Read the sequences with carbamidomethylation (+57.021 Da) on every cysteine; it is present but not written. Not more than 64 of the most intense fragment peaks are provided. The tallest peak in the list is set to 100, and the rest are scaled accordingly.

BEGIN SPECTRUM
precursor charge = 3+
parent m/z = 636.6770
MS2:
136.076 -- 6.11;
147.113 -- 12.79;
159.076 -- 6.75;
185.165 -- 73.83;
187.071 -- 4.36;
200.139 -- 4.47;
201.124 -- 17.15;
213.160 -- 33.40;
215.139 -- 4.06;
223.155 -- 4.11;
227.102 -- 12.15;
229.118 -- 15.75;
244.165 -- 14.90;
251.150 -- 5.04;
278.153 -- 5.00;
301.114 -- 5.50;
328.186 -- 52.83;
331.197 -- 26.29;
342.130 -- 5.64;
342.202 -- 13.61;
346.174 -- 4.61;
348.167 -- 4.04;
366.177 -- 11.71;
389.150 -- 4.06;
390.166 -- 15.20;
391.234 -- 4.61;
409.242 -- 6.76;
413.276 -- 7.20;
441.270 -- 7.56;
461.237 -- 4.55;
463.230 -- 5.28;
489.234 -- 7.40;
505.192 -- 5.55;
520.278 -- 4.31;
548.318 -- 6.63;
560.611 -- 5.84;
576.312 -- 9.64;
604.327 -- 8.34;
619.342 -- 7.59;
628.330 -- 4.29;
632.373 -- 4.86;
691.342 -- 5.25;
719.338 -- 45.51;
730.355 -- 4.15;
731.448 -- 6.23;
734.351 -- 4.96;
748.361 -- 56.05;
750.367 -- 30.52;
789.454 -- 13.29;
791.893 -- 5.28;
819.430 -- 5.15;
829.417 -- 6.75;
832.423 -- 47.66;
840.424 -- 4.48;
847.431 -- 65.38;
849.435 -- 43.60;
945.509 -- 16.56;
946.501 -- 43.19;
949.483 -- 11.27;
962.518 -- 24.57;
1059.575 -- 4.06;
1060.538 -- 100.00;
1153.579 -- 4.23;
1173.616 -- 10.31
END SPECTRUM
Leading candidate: HIDPIDGVVLVDPEYVK
ID confidence: 0.99
Molecular formula: C88H138N20O27
Share of listed intensity explained: 60%
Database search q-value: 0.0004
Species: Nematostella vectensis
Observed mass: 1907.009 Da
Stretches of unproven order: H1-I2, D12-E14, Y15-V16
Peak labels:
| m/z | ion |
|---|---|
| 136.08 | immonium Y |
| 147.11 | y1 |
| 185.17 | int. VL-CO |
| 201.12 | int. ID-CO |
| 213.16 | int. VL |
| 223.16 | a2 |
| 227.10 | int. PE |
| 229.12 | int. ID |
| 251.15 | b2 |
| 328.19 | int. LVD |
| 342.13 | int. DPE |
| 346.17 | b6²⁺ |
| 348.17 | b3-H2O |
| 366.18 | b3 |
| 390.17 | int. PEY |
| 391.23 | y3-H2O |
| 409.24 | y3 |
| 463.23 | b4 |
| 489.23 | int. PEYV |
| 505.19 | int. DPEY |
| 520.28 | y4-H2O |
| 548.32 | a5 |
| 576.31 | b5 |
| 691.34 | b6 |
| 730.36 | b7-H2O |
| 748.36 | b7 |
| 750.37 | y6 |
| 819.43 | a8 |
| 829.42 | b8-H2O |
| 847.43 | b8 |
| 849.44 | y7 |
| 946.50 | b9 |
| 962.52 | y8 |
| 1059.58 | b10 |

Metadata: This one is from Nematostella vectensis. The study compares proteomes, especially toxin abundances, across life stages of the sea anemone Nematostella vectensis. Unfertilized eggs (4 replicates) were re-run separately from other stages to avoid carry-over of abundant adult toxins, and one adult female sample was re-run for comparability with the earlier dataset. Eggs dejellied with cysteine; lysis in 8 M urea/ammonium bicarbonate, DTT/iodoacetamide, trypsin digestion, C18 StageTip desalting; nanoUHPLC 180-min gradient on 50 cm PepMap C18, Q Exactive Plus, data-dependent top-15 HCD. The proteins were cleaved with trypsin. Fragment m/z values are singly charged equivalents where a charge could be assigned, and as recorded otherwise.